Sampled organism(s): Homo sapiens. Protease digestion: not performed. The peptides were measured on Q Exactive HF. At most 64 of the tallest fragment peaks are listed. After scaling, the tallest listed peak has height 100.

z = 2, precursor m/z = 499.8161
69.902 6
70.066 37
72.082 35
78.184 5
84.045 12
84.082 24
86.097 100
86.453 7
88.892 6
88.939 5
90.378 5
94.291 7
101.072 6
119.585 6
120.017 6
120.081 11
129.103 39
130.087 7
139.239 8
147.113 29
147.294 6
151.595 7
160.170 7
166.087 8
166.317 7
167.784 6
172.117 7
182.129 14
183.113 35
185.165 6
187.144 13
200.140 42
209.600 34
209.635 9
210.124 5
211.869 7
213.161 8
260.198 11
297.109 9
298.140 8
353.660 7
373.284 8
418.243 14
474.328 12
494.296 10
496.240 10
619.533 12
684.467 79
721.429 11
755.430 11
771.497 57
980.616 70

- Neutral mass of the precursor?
  997.618 Da, calculated as (m/z − 1.00728) × 2.

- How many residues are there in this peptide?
  Its length is 9 residues.

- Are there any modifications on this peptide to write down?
  No, none.

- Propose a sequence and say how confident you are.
  QVSPLTLLK
Estimated probability: 99%
Other contenders: none

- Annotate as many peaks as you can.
  imm L/I 86.097, y6 684.467, y7 771.497, a2 200.140, y1-H2O 129.103, imm P 70.066, imm V 72.082, y1 147.113, imm K-NH3 84.082, imm Q-NH3 84.045, y4 474.328, b7-H2O 721.429, y2 260.198, b3-NH3 298.140, y3 373.284, y1-NH3 130.087, a1 101.072, b2-H2O 210.124

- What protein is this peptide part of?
  Alpha-2-antiplasmin (SERPINF2, P08697), residues 43 to 51.

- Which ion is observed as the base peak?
  The peak at m/z 86.097 is assigned to imm L/I, which represents the immonium ion of leucine or isoleucine.

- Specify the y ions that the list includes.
  y1, y2, y3, y4, y6 and y7.